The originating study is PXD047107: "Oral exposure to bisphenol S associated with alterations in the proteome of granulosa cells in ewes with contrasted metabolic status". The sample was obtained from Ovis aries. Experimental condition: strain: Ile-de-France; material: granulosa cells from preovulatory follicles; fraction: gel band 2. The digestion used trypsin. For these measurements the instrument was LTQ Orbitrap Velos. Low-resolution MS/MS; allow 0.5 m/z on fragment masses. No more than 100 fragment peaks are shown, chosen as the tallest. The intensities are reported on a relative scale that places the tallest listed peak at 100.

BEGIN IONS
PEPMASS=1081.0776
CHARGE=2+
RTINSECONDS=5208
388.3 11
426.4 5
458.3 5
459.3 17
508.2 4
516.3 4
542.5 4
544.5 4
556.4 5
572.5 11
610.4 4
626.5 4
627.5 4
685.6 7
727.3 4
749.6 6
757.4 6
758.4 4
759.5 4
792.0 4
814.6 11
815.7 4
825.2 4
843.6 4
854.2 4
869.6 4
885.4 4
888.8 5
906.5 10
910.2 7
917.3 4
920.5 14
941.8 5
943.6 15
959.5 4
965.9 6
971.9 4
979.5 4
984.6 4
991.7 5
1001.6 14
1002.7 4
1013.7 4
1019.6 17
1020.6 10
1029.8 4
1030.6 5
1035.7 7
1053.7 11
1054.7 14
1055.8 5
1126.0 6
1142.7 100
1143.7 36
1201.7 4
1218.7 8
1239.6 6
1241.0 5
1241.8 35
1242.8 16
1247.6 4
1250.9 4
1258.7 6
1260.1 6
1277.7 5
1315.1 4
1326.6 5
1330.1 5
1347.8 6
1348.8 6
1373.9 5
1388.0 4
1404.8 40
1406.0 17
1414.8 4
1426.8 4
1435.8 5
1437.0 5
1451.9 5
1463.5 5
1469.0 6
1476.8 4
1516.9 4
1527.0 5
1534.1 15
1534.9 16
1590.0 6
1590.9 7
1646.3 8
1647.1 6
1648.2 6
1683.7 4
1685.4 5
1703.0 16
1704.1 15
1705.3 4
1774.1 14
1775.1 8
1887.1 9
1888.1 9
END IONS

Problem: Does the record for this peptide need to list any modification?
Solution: No reportable modification.

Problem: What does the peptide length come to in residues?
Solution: Length: 19 residues.

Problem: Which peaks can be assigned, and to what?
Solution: 388.3 [y3]; 458.3 [b4]; 459.3 [y4]; 572.5 [y5]; 610.4 [b6-H2O]; 685.6 [y6]; 757.4 [b7]; 758.4 [b7 iso1]; 814.6 [y7]; 815.7 [y7 iso1]; 920.5 [b8]; 943.6 [y8]; 1001.6 [b9-H2O]; 1019.6 [b9]; 1020.6 [b9 iso1]; 1053.7 [y9-H2O]; 1054.7 [y9-NH3]; 1055.8 [y9-NH3 iso1]; 1142.7 [y10]; 1143.7 [y10 iso1]; 1201.7 [b11-NH3]; 1218.7 [b11]; 1241.8 [y11]; 1242.8 [y11 iso1]; 1347.8 [b12]; 1404.8 [y12]; 1406.0 [y12 iso1]; 1476.8 [b13]; 1516.9 [y13-NH3]; 1534.1 [y13]; 1534.9 [y13 iso1]; 1703.0 [b15]; 1774.1 [b16]; 1775.1 [b16 iso1]; 1887.1 [b17]; 1888.1 [b17 iso1]

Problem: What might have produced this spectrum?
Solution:
1. ITDQGLEYVAQEELLALQK (confidence 99%)

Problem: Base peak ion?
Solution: What appears at m/z 1142.7 is y10, namely the last 10 residues (AQEELLALQK), charge 1+.

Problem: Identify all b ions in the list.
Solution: b4, b7, b8, b9, b11, b12, b13, b15, b16 and b17.